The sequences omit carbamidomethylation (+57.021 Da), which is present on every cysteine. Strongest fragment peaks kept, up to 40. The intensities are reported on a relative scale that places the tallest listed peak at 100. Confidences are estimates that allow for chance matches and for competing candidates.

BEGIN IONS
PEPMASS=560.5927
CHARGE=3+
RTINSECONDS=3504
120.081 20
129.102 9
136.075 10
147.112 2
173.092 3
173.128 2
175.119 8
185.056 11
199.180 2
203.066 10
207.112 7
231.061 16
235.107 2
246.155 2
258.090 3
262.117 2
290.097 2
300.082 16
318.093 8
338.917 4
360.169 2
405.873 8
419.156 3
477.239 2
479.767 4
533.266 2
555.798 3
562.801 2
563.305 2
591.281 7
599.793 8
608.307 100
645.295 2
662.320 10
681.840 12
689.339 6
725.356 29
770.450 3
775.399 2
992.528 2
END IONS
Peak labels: 175.119 = y1, 689.339 = y6, 479.767 = y8++, 608.307 = y10++, 681.840 = y11++, 725.356 = y12++, 231.061 = b2, 318.093 = b3, 599.793 = y10-NH3++, 300.082 = b3-H2O, 203.066 = a2, 290.097 = a3, 207.112 = internal SF-CO, 235.107 = internal SF, 258.090 = internal PC, 120.081 = immonium F
Candidates, best first:
1. DDSFPCLRPICSGR (confidence 90%)
Formula: C69H110N22O23S2
Calculated mass: 1678.7556 Da
Matched intensity: 72%
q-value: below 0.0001
Protein: protein-synthesizing GTPase (100123987, A0A7M7G8F3)
Position in protein: 111-124
Observed mass: 1678.756 Da

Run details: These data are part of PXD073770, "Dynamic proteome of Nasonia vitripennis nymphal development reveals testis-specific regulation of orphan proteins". Source organism: Nasonia vitripennis. Protein digestion was performed with trypsin. The spectra were recorded on Q Exactive HF.